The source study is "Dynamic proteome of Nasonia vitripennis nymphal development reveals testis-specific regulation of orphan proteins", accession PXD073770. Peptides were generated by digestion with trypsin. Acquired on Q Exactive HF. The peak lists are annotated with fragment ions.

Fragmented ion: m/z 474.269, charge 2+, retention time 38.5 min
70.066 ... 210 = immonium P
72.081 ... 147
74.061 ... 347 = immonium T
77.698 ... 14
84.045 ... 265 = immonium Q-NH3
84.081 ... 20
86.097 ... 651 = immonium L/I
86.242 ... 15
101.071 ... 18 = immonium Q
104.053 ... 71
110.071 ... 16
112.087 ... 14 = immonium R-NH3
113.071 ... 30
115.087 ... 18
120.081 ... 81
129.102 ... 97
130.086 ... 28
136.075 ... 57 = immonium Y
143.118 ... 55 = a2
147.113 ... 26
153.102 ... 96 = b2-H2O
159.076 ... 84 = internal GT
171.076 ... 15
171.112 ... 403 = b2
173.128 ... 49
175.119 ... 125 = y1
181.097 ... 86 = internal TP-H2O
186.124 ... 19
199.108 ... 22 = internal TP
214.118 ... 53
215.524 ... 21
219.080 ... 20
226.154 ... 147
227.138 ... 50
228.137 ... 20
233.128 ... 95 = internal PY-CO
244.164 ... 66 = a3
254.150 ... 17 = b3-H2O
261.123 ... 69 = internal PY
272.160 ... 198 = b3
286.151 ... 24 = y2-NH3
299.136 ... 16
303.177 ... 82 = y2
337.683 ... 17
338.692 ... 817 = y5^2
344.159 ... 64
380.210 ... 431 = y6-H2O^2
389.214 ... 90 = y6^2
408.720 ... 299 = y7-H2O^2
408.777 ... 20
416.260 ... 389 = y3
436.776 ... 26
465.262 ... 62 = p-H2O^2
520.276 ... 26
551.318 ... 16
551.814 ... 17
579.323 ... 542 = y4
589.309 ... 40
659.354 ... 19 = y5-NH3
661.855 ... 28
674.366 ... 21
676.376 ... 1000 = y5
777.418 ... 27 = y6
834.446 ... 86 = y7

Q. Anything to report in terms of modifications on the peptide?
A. Negative.

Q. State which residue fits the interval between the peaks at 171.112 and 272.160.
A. The match is threonine (T): gap 101.048, residue mass 101.048.

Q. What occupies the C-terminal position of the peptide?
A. That is arginine (R).

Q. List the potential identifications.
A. LGTPYLQR 99%

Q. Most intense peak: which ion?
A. m/z 676.376 is due to y5, that is, the last 5 residues (PYLQR), charge 1+.

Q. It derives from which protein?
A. Dynamin (A0A7M7Q164), residues 273 to 280 (other genes whose proteins hold it: 13).

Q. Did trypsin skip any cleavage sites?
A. No missed cleavages.

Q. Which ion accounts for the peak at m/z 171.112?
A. The signal at m/z 171.112 is annotated b2: the first 2 residues (LG), charge 1+.